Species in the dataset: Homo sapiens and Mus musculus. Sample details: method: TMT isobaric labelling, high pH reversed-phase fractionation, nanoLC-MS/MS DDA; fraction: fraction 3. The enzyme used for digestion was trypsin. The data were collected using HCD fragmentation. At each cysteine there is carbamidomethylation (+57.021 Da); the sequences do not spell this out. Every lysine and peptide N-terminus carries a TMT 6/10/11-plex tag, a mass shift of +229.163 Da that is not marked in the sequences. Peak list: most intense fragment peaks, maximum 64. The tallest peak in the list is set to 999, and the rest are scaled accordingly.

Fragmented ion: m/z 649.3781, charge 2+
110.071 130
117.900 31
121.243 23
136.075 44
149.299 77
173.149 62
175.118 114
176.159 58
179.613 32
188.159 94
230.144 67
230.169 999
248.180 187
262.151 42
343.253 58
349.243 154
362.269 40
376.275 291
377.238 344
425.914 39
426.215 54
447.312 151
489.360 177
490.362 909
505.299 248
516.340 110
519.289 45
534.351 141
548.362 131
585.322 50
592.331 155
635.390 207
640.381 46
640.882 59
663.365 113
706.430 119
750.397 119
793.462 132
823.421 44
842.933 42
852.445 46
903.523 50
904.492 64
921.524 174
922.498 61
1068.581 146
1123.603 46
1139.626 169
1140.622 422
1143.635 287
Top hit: FQSASTAK (prob. 99%)
Chemical formula: C52[13C]8H98N12[15N]2O17
Calculated mass: 1296.7443 Da
Intensity explained: 49%
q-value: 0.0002
Protein's organism: Mus musculus
Measured neutral mass: 1296.742 Da
Order taken from the database: none
What each peak is: 376.275 = y1, 447.312 = y2, 548.362 = y3, 635.390 = y4, 706.430 = y5, 793.462 = y6, 921.524 = y7, 377.238 = b1, 505.299 = b2, 592.331 = b3, 663.365 = b4, 750.397 = b5, 922.498 = b7, 903.523 = y7-H2O, 904.492 = y7-NH3, 349.243 = a1, 640.381 = parent-H2O 2+, 230.169 = cleaved tag, 640.882 = parent-H2O 2+ isotope